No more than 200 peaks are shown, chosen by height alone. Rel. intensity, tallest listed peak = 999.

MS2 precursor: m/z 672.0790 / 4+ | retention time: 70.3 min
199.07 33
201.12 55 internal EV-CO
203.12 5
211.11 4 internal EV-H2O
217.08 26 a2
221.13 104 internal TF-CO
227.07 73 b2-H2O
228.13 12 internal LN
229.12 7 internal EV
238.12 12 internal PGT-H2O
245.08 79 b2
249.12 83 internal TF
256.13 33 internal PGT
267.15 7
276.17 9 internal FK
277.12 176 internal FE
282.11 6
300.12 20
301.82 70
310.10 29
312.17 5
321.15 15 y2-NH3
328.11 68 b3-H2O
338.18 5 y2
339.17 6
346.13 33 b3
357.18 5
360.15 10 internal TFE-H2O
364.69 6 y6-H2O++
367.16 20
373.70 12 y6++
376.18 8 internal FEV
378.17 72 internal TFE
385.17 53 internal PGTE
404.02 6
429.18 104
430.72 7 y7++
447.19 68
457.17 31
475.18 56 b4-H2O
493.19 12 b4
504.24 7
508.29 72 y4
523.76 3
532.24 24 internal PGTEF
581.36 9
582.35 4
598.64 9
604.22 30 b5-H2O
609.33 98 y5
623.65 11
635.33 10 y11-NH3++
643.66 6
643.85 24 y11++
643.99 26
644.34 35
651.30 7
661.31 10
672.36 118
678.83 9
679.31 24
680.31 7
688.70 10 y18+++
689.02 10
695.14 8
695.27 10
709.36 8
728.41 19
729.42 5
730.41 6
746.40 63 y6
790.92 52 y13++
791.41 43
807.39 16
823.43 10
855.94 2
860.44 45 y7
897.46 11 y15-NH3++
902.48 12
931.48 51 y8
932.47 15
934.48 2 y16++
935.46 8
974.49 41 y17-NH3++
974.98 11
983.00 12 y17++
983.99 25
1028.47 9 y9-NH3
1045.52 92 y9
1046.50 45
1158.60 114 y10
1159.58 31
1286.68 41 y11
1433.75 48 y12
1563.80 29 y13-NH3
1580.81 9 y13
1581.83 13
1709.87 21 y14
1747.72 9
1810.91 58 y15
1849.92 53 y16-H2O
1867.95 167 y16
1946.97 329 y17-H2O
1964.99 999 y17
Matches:
#1 EDTFEVPGTEFFKLNANHTGLYR [almost certain, 99%]
Molecular formula: C122H177N31O38
Monoisotopic mass: 2684.2871 Da
Cleavages seen: 19 of 22
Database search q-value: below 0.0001
Organism: Sordaria macrospora
Observed mass: 2684.287 Da

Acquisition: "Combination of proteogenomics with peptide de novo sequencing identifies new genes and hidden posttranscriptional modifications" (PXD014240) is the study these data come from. The sample is from Sordaria macrospora. Sample details: strain: R19027 (wild type); genotype: wild type; genome: PRJNA391581; material: mycelium; time: 7 days; medium: BMM liquid medium; method: trypsin digestion, pH 8. Proteolytic enzyme: trypsin.